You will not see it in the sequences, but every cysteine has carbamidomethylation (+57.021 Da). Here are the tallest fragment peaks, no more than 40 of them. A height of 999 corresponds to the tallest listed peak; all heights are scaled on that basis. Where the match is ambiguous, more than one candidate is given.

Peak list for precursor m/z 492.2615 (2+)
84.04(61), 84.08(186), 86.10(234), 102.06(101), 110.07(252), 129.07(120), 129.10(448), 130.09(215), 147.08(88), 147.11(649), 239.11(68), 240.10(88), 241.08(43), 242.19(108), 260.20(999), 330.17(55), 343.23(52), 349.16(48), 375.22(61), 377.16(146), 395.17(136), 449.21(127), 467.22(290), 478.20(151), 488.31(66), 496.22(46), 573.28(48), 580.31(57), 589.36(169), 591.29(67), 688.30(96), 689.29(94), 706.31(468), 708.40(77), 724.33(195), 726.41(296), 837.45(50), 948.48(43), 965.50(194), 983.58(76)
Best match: EQHTLDIK
Confidence: very high
Other possibilities: nothing close
PTMs: none; Elemental formula: C42H70N12O15; Calculated monoisotopic mass: 982.5084 Da; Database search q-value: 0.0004; From protein: CARDB domain-containing protein (NVIE_028570, A0A060HUM0); Protein's organism: Nitrososphaera viennensis; Observed mass: 982.508 Da
Ions assigned: 84.04 imm(E-H2O) | 84.08 imm(K-NH3) | 86.10 imm(L/I) | 102.06 a1 | 110.07 imm(H) | 129.10 y1-H2O | 130.09 y1-NH3 | 147.11 y1 | 239.11 internal-HT | 240.10 b2-H2O | 241.08 b2-NH3 | 242.19 y2-H2O | 260.20 y2 | 330.17 internal-TLD | 375.22 y3 | 377.16 b3-H2O | 395.17 b3 | 467.22 internal-HTLD | 478.20 b4-H2O | 488.31 y4 | 496.22 b4 | 589.36 y5 | 591.29 b5-H2O | 706.31 b6-H2O | 708.40 y6-H2O | 724.33 b6 | 726.41 y6 | 837.45 y7-NH3

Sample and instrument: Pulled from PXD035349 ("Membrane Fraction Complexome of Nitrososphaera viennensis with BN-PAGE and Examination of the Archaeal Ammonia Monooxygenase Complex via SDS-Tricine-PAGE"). Sample source (organism): Nitrososphaera viennensis EN76. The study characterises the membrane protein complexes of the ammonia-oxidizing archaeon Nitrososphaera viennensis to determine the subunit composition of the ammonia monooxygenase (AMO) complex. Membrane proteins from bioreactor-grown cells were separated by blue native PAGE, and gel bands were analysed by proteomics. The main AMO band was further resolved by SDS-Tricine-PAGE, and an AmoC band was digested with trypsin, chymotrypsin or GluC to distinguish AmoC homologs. Sample details: strain: EN76; material: membrane fraction; medium: freshwater medium with ammonium chloride and pyruvate; setting: continuous bioreactor culture; extract: n-dodecyl-beta-D-maltoside solubilised membrane proteins, gel bands. Peptides were produced with trypsin as the protease. These spectra were measured on Q Exactive HF. Where isotope peaks gave a fragment's charge, it was converted to its singly charged m/z.